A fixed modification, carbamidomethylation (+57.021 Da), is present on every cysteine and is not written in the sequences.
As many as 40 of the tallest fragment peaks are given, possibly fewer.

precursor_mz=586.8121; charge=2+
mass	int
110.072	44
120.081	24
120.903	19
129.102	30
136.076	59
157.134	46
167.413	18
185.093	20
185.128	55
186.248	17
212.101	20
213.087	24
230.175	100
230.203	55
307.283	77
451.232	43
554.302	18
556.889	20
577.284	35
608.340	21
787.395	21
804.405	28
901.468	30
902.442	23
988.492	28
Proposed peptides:
* LASPNISDIDK: 0.90
Mods: none | Calculated mass: 1171.6085 Da | Error: +1.0 ppm | Explained intensity: 34% | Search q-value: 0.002 | Observed mass: 1171.610 Da
Annotated peaks: 577.284 (y5), 804.405 (y7), 901.468 (y8), 451.232 (y8++), 988.492 (y9), 185.128 (b2), 129.102 (y1-H2O), 157.134 (a2)

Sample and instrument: The sample was sourced from Ixodes ricinus. The study asks whether mouse blood proteins taken up by Ixodes ricinus larvae persist through moulting into nymphs and during later starvation, which is relevant to alpha-Gal sensitisation by ticks. Larvae were fed on mice and moulted into nymphs, and pooled nymphs were analysed at 0, 10 and 20 weeks of starvation. Unfed larvae served as the negative control. Sample details: material: whole tick protein extract (pooled ticks). enzyme=trypsin. Fragmentation by HCD; spectra measured on Q Exactive HF.